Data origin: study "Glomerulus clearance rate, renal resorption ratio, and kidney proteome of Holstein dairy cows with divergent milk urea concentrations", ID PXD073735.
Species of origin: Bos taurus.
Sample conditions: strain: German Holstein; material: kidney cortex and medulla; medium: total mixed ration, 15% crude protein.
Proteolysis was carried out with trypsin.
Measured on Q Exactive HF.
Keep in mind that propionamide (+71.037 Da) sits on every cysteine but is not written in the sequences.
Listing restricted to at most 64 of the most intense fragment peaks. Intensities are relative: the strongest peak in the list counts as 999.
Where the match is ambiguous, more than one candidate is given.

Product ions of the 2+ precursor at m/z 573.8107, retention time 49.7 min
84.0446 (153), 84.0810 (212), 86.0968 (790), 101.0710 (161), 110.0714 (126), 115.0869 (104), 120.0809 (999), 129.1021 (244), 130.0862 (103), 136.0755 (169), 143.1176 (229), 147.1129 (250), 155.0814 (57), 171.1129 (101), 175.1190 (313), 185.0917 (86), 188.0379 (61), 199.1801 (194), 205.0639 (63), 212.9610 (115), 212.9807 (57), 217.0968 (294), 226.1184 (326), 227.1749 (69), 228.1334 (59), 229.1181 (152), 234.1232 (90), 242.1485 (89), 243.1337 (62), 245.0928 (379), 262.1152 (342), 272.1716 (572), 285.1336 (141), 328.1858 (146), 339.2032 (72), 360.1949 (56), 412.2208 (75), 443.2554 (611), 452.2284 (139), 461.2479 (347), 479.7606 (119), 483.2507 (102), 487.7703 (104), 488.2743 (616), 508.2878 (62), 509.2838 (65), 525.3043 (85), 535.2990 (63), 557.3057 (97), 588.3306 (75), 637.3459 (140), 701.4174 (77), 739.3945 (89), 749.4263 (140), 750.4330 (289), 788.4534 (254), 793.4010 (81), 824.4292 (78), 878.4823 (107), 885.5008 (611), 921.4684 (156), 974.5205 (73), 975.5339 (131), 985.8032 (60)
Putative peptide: FNPSLNIVDK (confidence 99%)
Modifications: none
Formula: C52H83N13O16
Calculated monoisotopic mass: 1145.6081 Da
Error: -1.1 ppm
Share of listed intensity explained: 43%
Residues the ladder does not order: F1-N2, N6-D9
Fragment assignments:
mz,ion
147.1129,y1 +K
588.3306,y5
701.4174,y6 +L
788.4534,y7 +S
885.5008,y8 +P
443.2554,y8++
262.1152,b2 +FN
129.1021,y1-H2O
130.0862,y1-NH3
245.0928,b2-NH3
234.1232,a2
328.1858,int. IVD
412.2208,int. NPSL
525.3043,int. PSLNI
84.0810,immonium K-NH3
86.0968,immonium L/I
120.0809,immonium F